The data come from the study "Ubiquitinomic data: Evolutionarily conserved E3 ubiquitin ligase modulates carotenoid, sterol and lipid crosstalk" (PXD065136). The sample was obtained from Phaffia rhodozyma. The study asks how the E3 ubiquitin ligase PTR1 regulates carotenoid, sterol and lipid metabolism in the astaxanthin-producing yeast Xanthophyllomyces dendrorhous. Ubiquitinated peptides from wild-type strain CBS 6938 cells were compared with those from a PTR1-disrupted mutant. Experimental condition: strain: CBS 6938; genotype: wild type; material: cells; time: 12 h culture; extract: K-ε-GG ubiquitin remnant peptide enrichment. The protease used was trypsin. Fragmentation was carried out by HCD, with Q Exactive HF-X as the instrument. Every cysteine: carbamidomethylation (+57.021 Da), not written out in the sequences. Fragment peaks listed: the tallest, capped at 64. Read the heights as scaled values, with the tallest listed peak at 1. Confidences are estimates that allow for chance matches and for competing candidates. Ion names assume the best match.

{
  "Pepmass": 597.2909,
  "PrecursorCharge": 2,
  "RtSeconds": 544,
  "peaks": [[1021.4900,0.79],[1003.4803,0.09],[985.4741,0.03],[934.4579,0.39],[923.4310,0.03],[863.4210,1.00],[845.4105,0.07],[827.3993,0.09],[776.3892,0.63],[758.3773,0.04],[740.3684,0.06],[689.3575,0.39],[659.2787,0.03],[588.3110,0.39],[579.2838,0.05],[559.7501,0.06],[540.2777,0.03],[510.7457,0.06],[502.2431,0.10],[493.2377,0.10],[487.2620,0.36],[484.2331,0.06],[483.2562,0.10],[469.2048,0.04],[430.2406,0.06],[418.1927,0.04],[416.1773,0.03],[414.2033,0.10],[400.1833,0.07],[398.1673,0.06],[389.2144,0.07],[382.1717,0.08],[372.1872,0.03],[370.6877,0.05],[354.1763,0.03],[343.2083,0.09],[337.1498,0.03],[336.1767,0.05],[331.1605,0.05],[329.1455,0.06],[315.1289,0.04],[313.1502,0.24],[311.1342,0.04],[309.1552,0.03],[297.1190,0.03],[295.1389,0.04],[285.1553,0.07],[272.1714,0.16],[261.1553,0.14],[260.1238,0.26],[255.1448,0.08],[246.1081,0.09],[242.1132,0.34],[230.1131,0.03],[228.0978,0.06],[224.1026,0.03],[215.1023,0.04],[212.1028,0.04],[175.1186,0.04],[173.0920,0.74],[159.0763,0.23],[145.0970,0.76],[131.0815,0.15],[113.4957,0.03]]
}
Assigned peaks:
175.1186 y1
272.1714 y2
343.2083 y3
430.2406 y4
487.2620 y5
588.3110 y6
689.3575 y7
776.3892 y8
863.4210 y9
934.4579 y10
1021.4900 y11
173.0920 b2
260.1238 b3
331.1605 b4
418.1927 b5
255.1448 y2-NH3
336.1767 y7-H2O++
758.3773 y8-H2O
845.4105 y9-H2O
1003.4803 y11-H2O
502.2431 y11-H2O++
242.1132 b3-H2O
313.1502 b4-H2O
400.1833 b5-H2O
145.0970 a2
131.0815 int AS-CO
159.0763 int AS
212.1028 int ASA-H2O
228.0978 int SAS-H2O
230.1131 int ASA
246.1081 int SAS
Top hit: TASASSTTGSAPR
Confidence: 99%
Share of listed intensity explained: 81%
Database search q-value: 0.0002
Taxon: Phaffia rhodozyma
Residues the ladder does not order: T1-A2